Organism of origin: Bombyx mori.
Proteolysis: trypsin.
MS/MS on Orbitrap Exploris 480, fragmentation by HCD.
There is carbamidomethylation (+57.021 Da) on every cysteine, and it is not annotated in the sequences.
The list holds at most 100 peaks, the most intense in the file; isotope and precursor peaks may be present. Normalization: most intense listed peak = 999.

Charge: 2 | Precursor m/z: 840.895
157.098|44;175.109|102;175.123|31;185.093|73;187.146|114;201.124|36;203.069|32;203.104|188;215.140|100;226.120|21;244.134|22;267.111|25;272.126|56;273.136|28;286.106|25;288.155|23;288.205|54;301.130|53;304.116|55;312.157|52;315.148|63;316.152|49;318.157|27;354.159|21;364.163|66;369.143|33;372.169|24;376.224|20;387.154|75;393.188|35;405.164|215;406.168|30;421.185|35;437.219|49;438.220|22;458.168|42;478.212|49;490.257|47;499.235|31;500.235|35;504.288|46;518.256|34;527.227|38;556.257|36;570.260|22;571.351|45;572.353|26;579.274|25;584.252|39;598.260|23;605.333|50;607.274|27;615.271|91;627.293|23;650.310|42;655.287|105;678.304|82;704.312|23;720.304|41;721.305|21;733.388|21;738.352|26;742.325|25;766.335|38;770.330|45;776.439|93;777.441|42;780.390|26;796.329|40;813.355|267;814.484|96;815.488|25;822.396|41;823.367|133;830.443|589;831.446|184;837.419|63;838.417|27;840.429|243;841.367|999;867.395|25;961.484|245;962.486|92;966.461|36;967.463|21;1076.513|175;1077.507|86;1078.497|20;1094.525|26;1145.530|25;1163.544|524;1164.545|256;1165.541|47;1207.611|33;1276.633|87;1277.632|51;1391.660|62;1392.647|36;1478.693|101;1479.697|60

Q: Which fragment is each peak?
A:
175.109: a2
175.123: y1
185.093: b2-H2O
201.124: int(IS)
203.069: int(SD)
203.104: b2
226.120: int(PQ)
272.126: b3-H2O
286.106: int(TSD-H2O)
288.205: y2
304.116: int(TSD)
316.152: int(SDI)
387.154: b4-H2O
405.164: b4
406.168: b4+i
500.235: b5-H2O
605.333: y5
720.304: b7
721.305: b7+i
733.388: y6
830.443: y7
831.446: y7+i
961.484: y8
962.486: y8+i
1076.513: y9
1077.507: y9+i
1145.530: y10-H2O
1163.544: y10
1164.545: y10+i
1165.541: y10+2i
1276.633: y11
1277.632: y11+i
1391.660: y12
1478.693: y13
1479.697: y13+i

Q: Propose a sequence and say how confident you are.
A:
#1 TTSDISDMPQTSELR [99%]